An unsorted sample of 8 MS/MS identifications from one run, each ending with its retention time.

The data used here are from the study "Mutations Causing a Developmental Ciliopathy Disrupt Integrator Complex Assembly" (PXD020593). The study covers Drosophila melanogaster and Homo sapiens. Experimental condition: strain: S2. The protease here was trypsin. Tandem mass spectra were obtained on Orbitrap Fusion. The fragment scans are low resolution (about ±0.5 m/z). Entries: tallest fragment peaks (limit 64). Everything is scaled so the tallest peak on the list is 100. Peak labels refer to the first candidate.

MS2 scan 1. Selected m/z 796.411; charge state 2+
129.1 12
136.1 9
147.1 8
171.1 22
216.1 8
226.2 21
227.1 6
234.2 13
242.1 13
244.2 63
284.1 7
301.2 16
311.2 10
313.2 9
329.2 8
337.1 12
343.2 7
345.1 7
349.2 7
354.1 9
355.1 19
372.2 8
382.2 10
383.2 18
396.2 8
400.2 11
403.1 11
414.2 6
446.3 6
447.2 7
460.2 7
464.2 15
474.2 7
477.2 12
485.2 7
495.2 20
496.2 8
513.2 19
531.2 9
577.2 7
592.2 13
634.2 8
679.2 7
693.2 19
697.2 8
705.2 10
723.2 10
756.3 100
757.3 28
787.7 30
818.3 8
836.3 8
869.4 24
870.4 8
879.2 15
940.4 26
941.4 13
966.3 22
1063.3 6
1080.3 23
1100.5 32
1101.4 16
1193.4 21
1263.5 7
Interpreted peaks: {"immonium Y": 136.1, "y1": 147.1, "b2": 171.1, "y2-H2O": 226.2, "b3": 242.1, "y2": 244.2, "a4": 301.2, "b4-H2O": 311.2, "b4": 329.2, "y3": 343.2, "a5": 464.2, "b5-H2O": 474.2, "y5-H2O": 513.2, "y5": 531.2, "b6-H2O": 634.2, "b7-H2O": 705.2, "b7": 723.2, "y7": 756.3, "y7 isotope": 757.3, "b8-H2O": 818.3, "b8": 836.3, "y8": 869.4, "y8 isotope": 870.4, "y9": 940.4, "y9 isotope": 941.4, "y10": 1100.5, "y10 isotope": 1101.4, "y11": 1263.5}
Best hit: LGASYC(+57.02)ALPQSTVPK (0.99)
RT (min): 20.3

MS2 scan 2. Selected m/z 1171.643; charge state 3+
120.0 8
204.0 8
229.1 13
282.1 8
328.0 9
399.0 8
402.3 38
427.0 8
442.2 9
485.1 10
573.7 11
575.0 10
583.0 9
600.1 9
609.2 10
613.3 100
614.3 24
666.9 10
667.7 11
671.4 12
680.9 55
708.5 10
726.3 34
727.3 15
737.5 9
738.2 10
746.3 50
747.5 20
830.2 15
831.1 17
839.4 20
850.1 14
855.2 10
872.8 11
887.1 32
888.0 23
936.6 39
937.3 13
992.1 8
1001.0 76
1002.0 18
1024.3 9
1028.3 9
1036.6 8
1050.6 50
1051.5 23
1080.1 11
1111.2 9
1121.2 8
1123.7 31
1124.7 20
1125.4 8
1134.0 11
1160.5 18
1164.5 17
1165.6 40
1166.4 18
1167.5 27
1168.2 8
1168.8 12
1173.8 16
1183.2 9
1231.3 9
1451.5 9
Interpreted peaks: {"immonium F": 120.0, "y2": 204.0, "y4": 402.3, "b10++": 583.0, "y6": 613.3, "y6 isotope": 614.3, "b18+++": 667.7, "b12++": 680.9, "y7": 726.3, "y7 isotope": 727.3, "b13++": 746.3, "y8": 839.4, "b16++": 887.1, "b17++": 936.6, "b18-H2O++": 992.1, "b18++": 1001.0, "y10-NH3": 1036.6, "b19++": 1050.6, "b20++": 1123.7, "b10": 1164.5, "precursor-H2O+++": 1165.6, "y11": 1167.5, "b21++": 1173.8}
Best hit: QIC(+57.02)SSVRPVHPVMPALVEVFVNTLIIPNPTGK (0.99)
RT (min): 37.3

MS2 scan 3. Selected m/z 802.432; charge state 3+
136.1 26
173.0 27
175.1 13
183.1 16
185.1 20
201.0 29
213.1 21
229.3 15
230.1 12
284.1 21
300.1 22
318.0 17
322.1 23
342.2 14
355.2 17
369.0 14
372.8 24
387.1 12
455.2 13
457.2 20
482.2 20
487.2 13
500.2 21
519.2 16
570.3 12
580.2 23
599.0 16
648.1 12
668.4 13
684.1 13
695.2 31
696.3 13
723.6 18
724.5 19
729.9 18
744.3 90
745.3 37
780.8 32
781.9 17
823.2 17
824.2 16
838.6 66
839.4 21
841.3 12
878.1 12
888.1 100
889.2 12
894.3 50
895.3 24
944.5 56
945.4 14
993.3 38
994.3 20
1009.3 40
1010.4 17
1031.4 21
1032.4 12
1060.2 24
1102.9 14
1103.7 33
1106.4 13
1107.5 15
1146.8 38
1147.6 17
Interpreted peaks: {"a2": 173.0, "y1": 175.1, "b2-H2O": 183.1, "b2": 201.0, "y2": 322.1, "b5-H2O": 500.2, "y4": 580.2, "y5": 695.2, "y5 isotope": 696.3, "y12++": 724.5, "y13++": 780.8, "y6": 823.2, "y14++": 838.6, "y15++": 888.1, "y7": 894.3, "y7 isotope": 895.3, "y16++": 944.5, "y8": 993.3, "y8 isotope": 994.3, "y17++": 1009.3, "y19++": 1102.9, "y9": 1106.4, "y20++": 1146.8}
Best hit: ISSTELVDLLDLLVAKDEEFR (0.99)
RT (min): 40.4

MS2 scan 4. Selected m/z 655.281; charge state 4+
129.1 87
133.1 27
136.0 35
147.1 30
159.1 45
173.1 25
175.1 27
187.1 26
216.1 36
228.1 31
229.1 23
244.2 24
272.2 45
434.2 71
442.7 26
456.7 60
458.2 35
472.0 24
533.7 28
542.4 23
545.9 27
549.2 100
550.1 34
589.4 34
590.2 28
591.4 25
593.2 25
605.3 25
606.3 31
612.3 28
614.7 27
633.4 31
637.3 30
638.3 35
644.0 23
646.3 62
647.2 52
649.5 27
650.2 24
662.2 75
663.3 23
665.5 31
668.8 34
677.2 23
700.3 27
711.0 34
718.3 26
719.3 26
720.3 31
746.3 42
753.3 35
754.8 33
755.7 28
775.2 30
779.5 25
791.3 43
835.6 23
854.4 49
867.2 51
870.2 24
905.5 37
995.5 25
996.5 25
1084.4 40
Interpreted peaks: {"immonium Y": 136.0, "a2": 159.1, "y1": 175.1, "b2": 187.1, "y2-H2O": 228.1, "y4": 434.2, "b8++": 472.0, "b9++": 545.9, "y5": 549.2, "y5 isotope": 550.1, "b10++": 589.4, "y6": 662.2, "y6 isotope": 663.3, "y7": 791.3, "b14++": 835.6, "y22+++": 854.4}
Best hit: GEVYHGYHFSC(+57.02)TAC(+57.02)GTELDSTAR (0.99)
RT (min): 17.6

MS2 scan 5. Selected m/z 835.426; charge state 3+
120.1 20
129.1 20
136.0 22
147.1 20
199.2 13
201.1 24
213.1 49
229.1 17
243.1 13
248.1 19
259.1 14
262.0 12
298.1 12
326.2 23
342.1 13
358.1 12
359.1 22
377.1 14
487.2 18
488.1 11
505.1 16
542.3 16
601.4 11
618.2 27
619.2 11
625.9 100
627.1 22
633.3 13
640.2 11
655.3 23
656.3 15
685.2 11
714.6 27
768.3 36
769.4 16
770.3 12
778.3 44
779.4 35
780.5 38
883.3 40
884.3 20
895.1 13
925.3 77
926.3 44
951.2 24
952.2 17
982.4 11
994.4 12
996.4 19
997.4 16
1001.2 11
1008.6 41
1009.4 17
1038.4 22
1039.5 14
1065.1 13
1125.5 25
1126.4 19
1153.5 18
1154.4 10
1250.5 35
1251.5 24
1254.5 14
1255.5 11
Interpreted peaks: {"immonium F": 120.1, "y1": 147.1, "y2": 248.1, "y3-H2O": 359.1, "y3": 377.1, "y4": 505.1, "b5": 542.3, "y5": 618.2, "y5 isotope": 619.2, "y10++": 625.9, "b6": 655.3, "b7": 768.3, "b7 isotope": 769.4, "y6": 778.3, "b8": 883.3, "b8 isotope": 884.3, "y7": 925.3, "y7 isotope": 926.3, "y16++": 982.4, "b9": 996.4, "y8": 1038.4, "y8 isotope": 1039.5, "b10": 1125.5, "b10 isotope": 1126.4, "y9": 1153.5, "y9 isotope": 1154.4, "y10": 1250.5, "y10 isotope": 1251.5, "b11": 1254.5, "b11 isotope": 1255.5}
Best hit: KDGLQLIDLEEPDIFC(+57.02)LQETK (0.99)
RT (min): 33.3

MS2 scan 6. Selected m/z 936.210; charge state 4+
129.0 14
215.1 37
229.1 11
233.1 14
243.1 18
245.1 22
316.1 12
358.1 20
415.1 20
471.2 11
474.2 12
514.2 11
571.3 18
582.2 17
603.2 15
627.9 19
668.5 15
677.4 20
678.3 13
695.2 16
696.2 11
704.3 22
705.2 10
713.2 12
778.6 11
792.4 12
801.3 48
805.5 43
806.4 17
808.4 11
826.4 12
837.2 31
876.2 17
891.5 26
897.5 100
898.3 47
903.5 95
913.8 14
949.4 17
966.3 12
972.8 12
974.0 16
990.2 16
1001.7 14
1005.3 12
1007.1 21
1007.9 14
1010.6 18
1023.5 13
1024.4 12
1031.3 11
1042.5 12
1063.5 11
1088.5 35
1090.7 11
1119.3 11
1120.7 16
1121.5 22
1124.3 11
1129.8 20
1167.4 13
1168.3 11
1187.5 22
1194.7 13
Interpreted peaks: {"a2": 215.1, "b2": 243.1, "b4": 471.2, "y4": 474.2, "b5-H2O": 582.2, "y5": 603.2, "y12++": 668.5, "y6": 704.3, "y6 isotope": 705.2, "b6": 713.2, "y7": 805.5, "y7 isotope": 806.4, "b7-H2O": 808.4, "b7": 826.4, "b8": 897.5, "b16-H2O++": 903.5, "y25+++": 949.4, "y27+++": 1010.6, "y19++": 1088.5, "b19++": 1090.7, "y10": 1119.3, "y30+++": 1129.8, "y31+++": 1167.4, "y21++": 1194.7}
Best hit: ELLDELIAEAEKPDQEKDIVQSEENATTEALDR (0.99)
RT (min): 33.1

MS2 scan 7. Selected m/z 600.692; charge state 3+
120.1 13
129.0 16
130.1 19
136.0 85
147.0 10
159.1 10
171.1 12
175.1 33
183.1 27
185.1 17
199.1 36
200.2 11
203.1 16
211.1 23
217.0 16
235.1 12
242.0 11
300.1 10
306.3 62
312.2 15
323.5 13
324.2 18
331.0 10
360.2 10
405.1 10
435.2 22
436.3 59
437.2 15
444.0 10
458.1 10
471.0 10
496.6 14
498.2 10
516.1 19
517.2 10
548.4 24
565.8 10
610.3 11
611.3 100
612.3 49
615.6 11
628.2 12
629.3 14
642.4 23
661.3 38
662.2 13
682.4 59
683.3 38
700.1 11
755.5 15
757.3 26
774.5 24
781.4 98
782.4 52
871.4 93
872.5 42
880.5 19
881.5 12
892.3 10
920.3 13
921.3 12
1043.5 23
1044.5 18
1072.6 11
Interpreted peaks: {"immonium Y": 136.0, "y1": 175.1, "b2-H2O": 185.1, "b2": 203.1, "y5++": 306.3, "b5-H2O": 498.2, "b5": 516.1, "y5": 611.3, "y5 isotope": 612.3, "b6": 629.3, "y6": 682.4, "b7": 757.3, "y7": 781.4, "y7 isotope": 782.4, "y8": 880.5, "y8 isotope": 881.5, "b8": 920.3, "y9": 1043.5, "y9 isotope": 1044.5}
Best hit: TTEALLQYVVAPLILR (0.99)
RT (min): 38.9

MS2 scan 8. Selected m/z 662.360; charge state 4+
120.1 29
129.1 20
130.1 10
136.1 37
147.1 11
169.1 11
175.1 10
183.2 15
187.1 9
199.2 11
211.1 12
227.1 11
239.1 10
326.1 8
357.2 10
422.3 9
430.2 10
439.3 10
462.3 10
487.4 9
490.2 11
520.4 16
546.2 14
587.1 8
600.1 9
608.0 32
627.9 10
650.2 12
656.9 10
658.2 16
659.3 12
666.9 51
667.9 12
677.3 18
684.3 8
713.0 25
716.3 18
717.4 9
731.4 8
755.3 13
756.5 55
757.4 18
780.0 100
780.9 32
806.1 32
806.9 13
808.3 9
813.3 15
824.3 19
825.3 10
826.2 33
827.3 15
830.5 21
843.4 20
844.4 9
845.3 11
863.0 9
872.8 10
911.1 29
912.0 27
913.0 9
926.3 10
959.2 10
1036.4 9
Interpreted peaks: {"y1": 147.1, "b2-NH3": 183.2, "b9++": 462.3, "y4": 487.4, "b5": 587.1, "y17+++": 608.0, "y11++": 627.9, "precursor-H2O++++": 658.2, "b6 or y12++": 684.3, "y13++": 713.0, "b7": 755.3, "y14++": 756.5, "y15++": 806.1, "b16++ or b8": 826.2, "y17++": 911.1, "b10": 1036.4}
Best hit: AKEEEPAAPLVSGIEEAGMHIVLKK (0.99)
RT (min): 27.3